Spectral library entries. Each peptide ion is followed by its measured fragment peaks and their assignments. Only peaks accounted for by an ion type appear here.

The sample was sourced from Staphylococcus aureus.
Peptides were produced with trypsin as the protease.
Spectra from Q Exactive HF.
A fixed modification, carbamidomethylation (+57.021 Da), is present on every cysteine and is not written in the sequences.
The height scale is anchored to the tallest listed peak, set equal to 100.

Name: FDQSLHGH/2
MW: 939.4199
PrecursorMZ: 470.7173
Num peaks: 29
84.045 8 imm. Q-NH3
86.097 10 imm. L/I
88.040 2 imm. D
101.071 13 imm. Q
110.072 30 imm. H
120.081 100 imm. F
156.077 17 y1
195.088 12 y2-H2O
198.088 2 QS-H2O internal
213.098 24 y2
216.098 1 QS internal
235.108 11 a2
244.093 4 DQ internal
251.151 2 LH internal
263.103 6 b2
308.172 1 LHG internal
313.115 2 DQS-H2O internal
320.172 2 SLH-H2O internal
330.664 2 y6-H2O++
331.125 1 DQS internal
331.156 5 y6-NH3++
332.146 2 y3-H2O
338.183 3 SLH internal
350.157 15 y3
395.204 3 SLHG internal
463.242 2 y4
550.274 5 y5
661.305 4 y6-NH3
793.359 2 y7
Confidence in the match: 99%

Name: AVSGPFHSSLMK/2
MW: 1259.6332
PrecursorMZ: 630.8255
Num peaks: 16
104.053 15 imm. M
110.072 40 imm. H
120.081 22 imm. F
129.102 46 y1-H2O
130.086 40 y1-NH3
143.118 100 a2
147.113 49 y1
171.113 30 b2
258.145 6 b3
278.153 15 y2
473.746 8 y8++
478.270 6 y4
565.302 14 y5
702.362 18 y6
849.430 8 y7
1090.536 13 y10
Confidence in the match: 99%